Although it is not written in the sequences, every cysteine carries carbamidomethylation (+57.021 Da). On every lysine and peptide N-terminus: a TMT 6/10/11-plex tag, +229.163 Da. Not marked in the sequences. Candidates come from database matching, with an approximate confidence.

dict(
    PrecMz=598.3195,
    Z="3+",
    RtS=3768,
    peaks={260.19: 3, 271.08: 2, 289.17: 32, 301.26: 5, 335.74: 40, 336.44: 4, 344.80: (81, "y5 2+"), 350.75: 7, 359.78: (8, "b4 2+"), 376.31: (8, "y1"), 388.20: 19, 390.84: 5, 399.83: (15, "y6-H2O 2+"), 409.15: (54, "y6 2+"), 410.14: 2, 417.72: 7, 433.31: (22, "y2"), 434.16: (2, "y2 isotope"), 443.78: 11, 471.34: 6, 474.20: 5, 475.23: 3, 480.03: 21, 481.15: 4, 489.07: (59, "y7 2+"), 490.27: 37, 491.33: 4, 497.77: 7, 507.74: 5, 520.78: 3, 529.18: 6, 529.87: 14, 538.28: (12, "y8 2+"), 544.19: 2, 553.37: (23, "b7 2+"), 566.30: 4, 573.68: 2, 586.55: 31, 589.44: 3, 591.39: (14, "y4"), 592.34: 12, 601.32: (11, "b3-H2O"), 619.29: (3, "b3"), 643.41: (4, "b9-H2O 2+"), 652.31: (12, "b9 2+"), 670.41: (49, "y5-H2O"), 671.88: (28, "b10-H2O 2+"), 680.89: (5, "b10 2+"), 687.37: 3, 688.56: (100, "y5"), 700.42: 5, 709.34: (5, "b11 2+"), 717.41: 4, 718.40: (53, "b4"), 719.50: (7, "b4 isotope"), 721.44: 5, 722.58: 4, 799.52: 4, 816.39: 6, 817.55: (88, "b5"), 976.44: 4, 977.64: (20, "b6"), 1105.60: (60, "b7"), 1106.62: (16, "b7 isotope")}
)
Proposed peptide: CQTVVCQPTGGK, 99%
Modified residues: only the fixed ones; Elemental formula: C69[13C]8H131N19[15N]2O23S2; Precursor error: -0.6 ppm; Matched intensity: 69%; Backbone bonds with an ion: 9 of 11; From protein: 40S ribosomal protein S27 (PAPYR_833, A0ABQ8UUK6); Protein positions: 63-74; Organism: Paratrimastix pyriformis; Precursor neutral mass: 1791.937 Da; Peptide ends: one end was not made by the enzyme; Residues whose order the peaks leave open: C1-T3

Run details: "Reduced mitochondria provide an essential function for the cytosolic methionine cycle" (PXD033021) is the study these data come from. Material from Paratrimastix pyriformis was analysed. The study maps the subcellular proteome of the free-living anaerobic flagellate Paratrimastix pyriformis, which has reduced mitochondria, using LOPIT. Differential centrifugation fractions were TMT-labelled, pooled into one multiplex and split into high-pH reversed-phase fractions, to assign proteins to organelles including those of one-carbon folate metabolism. The sample: material: cells; tmt channels: differential centrifugation subcellular fractions (LOPIT). Protease for the digest: trypsin. For these measurements the instrument was Orbitrap Fusion and fragmentation was done by CID. Fragment m/z values are accurate only to about 0.5.